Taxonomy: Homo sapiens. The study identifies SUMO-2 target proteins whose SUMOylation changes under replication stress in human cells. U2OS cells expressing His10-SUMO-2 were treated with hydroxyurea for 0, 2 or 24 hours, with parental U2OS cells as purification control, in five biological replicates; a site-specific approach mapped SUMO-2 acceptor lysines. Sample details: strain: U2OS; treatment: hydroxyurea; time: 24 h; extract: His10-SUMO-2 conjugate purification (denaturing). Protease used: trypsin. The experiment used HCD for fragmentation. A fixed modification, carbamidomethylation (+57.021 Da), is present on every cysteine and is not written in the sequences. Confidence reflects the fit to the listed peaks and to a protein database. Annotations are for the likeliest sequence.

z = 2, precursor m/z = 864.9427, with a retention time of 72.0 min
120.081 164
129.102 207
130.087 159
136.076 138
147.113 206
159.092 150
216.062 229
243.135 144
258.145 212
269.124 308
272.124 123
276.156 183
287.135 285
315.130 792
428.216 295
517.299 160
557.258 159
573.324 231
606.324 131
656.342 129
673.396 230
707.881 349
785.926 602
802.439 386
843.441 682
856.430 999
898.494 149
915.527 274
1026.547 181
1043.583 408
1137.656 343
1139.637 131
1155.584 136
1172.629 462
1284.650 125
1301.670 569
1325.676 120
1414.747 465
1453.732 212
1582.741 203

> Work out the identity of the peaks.
147.113 -> y1 +K | 276.156 -> y2 +E | 517.299 -> y4 +LQ | 673.396 -> y5 +R | 802.439 -> y6 +E | 915.527 -> y7 +I | 1043.583 -> y8 +Q | 1172.629 -> y9 +E | 1301.670 -> y10 +E | 1414.747 -> y11 +L | 707.881 -> y11(2+) | 785.926 -> y13(2+) +GV | 216.062 -> b2 +(carb)-DG | 315.130 -> b3 +V | 428.216 -> b4 +L | 557.258 -> b5 +E | 1325.676 -> b11 | 1453.732 -> b12 +Q | 129.102 -> y1-18 | 130.087 -> y1-17 | 258.145 -> y2-18 | 898.494 -> y7-17 | 1026.547 -> y8-17 | 1284.650 -> y10-17 | 287.135 -> a3 | 856.430 -> parent-17(2+) | 243.135 -> int LE

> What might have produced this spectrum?
* (carb)-DGVLEEQIERLQEK | 0.99

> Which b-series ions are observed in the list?
b2, b3, b4, b5, b11 and b12.

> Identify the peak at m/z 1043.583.
m/z 1043.583 is assigned as y8, that is, the last 8 residues (QIERLQEK), charge 1+.